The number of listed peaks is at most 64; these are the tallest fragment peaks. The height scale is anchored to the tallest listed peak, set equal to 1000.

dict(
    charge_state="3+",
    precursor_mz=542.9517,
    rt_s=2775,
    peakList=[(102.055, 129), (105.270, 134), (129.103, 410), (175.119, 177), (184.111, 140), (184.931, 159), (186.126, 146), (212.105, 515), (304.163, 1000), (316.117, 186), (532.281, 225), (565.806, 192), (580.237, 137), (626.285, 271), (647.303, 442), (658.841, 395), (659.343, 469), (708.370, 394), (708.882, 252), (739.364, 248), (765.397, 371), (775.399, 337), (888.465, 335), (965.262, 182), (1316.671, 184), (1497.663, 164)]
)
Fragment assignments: y1 +R 175.119, y2 +E 304.163, y4 +LD 532.281, y5 +D 647.303, y6 +K 775.399, y7 +L 888.465, y9++ +EI 565.806, y11 +GE 1316.671, y11++ 658.841, y12++ +V 708.370, y13++ +N 765.397, b2 +PN 212.105, b6 626.285, b7 +I 739.364, a2 184.111, int(GEE) 316.117, immonium E 102.055, y11++ iso1 659.343
Leading candidate: PNVGEEILKDLDER, almost certain, 99%
Modified residues: none
Theoretical neutral mass: 1625.8261 Da
Matched intensity: 79%
Observed mass: 1625.833 Da
Specificity: one end was not made by the enzyme
Order taken from the database: G4-E5, L11-D12

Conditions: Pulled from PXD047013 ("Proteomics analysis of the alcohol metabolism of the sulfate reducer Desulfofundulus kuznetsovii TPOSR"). Sample organism: Desulfofundulus sp. TPOSR. Cell pellets sonicated in Tris-HCl, reduced (DTT), denatured (urea), alkylated (acrylamide), protein aggregation capture on magnetic beads, trypsin digestion, C8 cleanup; nanoLC C18 50 min gradient, Orbitrap Exploris 480 MS/MS, label-free quantification. The sample: strain: TPOSR (DSM 110707); genome: GCF_011393055.1; material: cells; treatment: lactate (20 mM) as electron donor; time: mid-exponential phase. The proteins had been digested by trypsin. Acquired on Orbitrap Exploris 480 with HCD.